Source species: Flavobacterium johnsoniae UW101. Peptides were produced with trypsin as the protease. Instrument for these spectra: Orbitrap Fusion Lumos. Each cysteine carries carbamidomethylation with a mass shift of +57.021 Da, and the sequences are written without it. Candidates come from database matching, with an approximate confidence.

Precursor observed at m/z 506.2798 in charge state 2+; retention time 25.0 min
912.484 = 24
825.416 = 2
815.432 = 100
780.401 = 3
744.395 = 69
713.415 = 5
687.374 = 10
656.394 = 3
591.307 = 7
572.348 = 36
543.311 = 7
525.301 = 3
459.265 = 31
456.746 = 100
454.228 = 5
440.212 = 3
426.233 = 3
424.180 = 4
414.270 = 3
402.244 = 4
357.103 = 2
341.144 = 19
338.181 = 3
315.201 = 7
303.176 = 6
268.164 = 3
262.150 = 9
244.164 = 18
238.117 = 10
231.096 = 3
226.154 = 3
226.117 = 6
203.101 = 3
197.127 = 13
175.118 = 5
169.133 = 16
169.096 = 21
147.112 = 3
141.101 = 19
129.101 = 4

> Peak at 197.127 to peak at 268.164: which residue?
The spacing of 71.037 matches alanine (A), whose residue mass is 71.037.

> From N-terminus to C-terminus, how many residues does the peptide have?
It has 11 residues.

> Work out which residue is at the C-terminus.
That is arginine (R).

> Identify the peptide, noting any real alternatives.
VPAGDIGVGAR (99%)

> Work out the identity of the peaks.
815.43 (y9+); 456.75 (y10++); 744.40 (y8+); 572.35 (y6+); 459.27 (y5+); 912.48 (y10+); 169.10 (PA internal); 341.14 (PAGD internal); 141.10 (PA-CO internal); 169.13 (a2+); 197.13 (b2+); 687.37 (y7+); 303.18 (y3+); 226.12 (PAG internal); 175.12 (y1+); 454.23 (PAGDI internal); 402.24 (y4+); 440.21 (b5+); 268.16 (b3+)

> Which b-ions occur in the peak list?
b2, b3 and b5.

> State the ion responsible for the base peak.
m/z 815.432: y9+, the last 9 residues (AGDIGVGAR), charge 1+.

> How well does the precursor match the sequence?
Compared with the calculated m/z (506.2827), the error amounts to -5.8 ppm.